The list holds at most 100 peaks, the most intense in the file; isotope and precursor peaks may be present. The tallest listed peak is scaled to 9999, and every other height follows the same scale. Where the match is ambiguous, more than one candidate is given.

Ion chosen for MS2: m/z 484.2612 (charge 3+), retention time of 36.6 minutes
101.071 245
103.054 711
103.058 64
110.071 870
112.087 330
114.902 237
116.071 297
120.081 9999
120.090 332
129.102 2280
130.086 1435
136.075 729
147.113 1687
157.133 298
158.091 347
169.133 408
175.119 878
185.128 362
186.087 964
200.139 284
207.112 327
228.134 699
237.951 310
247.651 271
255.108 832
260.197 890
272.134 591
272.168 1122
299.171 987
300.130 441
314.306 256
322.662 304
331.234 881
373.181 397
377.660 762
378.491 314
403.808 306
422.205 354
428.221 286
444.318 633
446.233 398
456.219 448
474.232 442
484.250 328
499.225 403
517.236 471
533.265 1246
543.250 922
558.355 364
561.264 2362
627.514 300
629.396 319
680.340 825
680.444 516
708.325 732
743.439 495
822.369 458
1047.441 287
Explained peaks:
147.113	y1+ +K
260.197	y2+ +L
331.234	y3+ +A
444.318	y4+ +L
558.355	y5+ +N
629.396	y6+ +A
743.439	y7+ +N
272.134	b2+ +DR
373.181	b3+ +T
474.232	b4+ +T
561.264	b5+ +S
708.325	b6+ +F
822.369	b7+ +N
129.102	y1-H2O+
130.086	y1-NH3+
255.108	b2-NH3+
456.219	b4-H2O+
543.250	b5-H2O+
446.233	a4+
533.265	a5+
157.133	int. LA-CO
158.091	int. NA-CO
185.128	int. LA
186.087	int. NA
200.139	int. NL-CO
228.134	int. NL
299.171	int. ANL
300.130	int. NAN
112.087	R-NH3 immonium
120.081	F immonium
Match: DRTTSFNANLALK
P(correct): 99%
Modified residues: none | Calculated monoisotopic mass: 1449.7576 Da | Mass error: +2.9 ppm | Explained intensity: 72% | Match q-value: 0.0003 | Order not fixed by the main ion series: D1-R2

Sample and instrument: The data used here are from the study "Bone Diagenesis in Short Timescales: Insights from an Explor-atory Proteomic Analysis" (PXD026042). Derived from Rattus rattus. Bone decalcified in 10% formic acid; the insoluble pellet was extracted with guanidine hydrochloride, buffer-exchanged, reduced, alkylated, trypsin-digested and C18-desalted; nanoLC-MS/MS on a Q Exactive Plus with a top-10 DDA method. Sample details: material: limb bone; extract: acid-insoluble guanidine hydrochloride extract. The digestion used trypsin.